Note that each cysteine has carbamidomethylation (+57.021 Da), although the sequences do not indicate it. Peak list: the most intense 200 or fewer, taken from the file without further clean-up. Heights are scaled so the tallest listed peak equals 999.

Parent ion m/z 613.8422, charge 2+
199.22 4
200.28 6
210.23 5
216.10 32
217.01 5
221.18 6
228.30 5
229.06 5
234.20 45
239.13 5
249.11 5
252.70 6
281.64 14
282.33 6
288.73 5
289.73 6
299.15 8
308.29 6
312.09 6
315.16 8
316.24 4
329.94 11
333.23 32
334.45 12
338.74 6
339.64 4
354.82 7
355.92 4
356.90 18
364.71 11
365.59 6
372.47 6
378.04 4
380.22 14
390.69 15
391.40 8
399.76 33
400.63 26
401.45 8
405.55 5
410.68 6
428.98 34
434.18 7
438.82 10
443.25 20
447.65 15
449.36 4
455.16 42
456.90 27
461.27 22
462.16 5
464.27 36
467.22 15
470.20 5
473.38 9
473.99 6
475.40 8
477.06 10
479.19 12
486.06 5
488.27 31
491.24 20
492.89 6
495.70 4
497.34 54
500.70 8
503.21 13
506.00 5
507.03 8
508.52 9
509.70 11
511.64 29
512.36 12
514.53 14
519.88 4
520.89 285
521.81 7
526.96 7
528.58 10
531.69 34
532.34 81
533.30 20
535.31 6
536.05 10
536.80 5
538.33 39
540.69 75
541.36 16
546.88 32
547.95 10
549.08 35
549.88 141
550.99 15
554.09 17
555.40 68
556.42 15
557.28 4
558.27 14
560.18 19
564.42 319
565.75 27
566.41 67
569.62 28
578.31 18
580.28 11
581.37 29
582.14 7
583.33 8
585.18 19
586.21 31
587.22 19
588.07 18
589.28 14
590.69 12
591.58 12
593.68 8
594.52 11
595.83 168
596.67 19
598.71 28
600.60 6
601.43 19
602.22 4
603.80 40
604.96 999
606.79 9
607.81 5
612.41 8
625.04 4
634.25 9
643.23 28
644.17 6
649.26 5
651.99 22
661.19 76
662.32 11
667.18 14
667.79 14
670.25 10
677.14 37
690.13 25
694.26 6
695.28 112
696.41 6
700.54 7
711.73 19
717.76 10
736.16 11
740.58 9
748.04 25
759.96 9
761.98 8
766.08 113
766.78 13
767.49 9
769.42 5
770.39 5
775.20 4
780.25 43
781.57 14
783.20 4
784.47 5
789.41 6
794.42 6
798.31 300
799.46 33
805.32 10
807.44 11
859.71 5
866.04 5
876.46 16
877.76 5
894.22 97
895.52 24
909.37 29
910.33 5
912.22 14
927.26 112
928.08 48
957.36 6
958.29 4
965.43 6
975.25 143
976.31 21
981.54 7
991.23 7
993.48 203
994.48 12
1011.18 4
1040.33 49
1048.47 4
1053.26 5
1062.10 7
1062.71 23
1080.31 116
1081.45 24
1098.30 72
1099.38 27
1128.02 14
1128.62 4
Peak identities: [(333.23, "y3"), (461.27, "y4"), (532.34, "y5"), (661.19, "y6"), (798.31, "y7"), (927.26, "y8"), (1040.33, "y9"), (520.89, "y9(2+)"), (564.42, "y10(2+)"), (428.98, "b4"), (695.28, "b6"), (766.08, "b7"), (894.22, "b8"), (993.48, "b9"), (1080.31, "b10"), (643.23, "y6-H2O"), (780.25, "y7-H2O"), (909.37, "y8-H2O"), (677.14, "b6-H2O"), (975.25, "b9-H2O"), (604.96, "prec-H2O(2+)"), (462.16, "y4 M+1"), (533.30, "y5 M+1"), (644.17, "y6-H2O M+1"), (662.32, "y6 M+1"), (696.41, "b6 M+1"), (799.46, "y7 M+1"), (910.33, "y8-H2O M+1"), (928.08, "y8 M+1"), (994.48, "b9 M+1"), (1081.45, "b10 M+1")]
Best candidate: VSLEHEAKVSK
Estimated confidence: firm, 99%
Mods: none
Theoretical neutral mass: 1225.6667 Da
Precursor mass error: +2.6 ppm
Backbone bonds with an ion: 10 of 10
Protein: Iron-regulated ABC transporter membrane component SufB (C8U37_11210, A0A2T5IIW4)
Position in protein: 398-408
Organism: Trichococcus patagoniensis

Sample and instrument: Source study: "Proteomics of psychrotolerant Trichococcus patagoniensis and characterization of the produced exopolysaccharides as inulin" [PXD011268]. Source organism: Trichococcus patagoniensis. The protein sample was treated with trypsin for digestion. Measured on LTQ Orbitrap (CID). Fragment tolerance: 0.5 m/z.